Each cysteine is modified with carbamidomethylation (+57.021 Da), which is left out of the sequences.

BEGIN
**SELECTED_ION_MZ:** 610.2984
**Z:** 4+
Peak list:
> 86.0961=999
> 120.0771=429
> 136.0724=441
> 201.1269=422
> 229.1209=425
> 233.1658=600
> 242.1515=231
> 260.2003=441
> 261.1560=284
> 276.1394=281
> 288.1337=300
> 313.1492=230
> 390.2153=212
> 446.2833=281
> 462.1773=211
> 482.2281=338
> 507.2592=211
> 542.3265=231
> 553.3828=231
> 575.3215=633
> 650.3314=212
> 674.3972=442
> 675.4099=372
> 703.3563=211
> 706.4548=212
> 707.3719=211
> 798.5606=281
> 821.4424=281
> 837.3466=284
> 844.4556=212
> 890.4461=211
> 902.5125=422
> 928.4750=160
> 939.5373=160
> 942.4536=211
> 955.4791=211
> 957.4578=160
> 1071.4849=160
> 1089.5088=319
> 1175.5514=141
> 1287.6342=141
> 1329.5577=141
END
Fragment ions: 260.2003 = y2 +LK, 446.2833 = y3 +W, 575.3215 = y4 +E, 674.3972 = y5 +V, 902.5125 = y7 +DI, 1089.5088 = y18(2+), 390.2153 = b3-H2O, 233.1658 = a2, 86.0961 = immonium L/I
Candidates, best first: {"FLFQYDNYGSTAEDIVEWLK": "very likely"}
PTMs: none
Chemical formula: C115H160N24O35
Precursor error: +6.8 ppm
Protein: Protein disulfide-isomerase A5 (PDIA5, Q14554)
Precursor neutral mass: 2437.164 Da

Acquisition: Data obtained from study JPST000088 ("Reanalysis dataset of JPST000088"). Source species: Homo sapiens. Raw data were re-searched with three search engines and a combined score under target-decoy FDR control. Runs are repeated analyses of the same fibroblast line, with no experimental groups. Peptides were produced with trypsin as the protease. Instrument: TripleTOF 5600.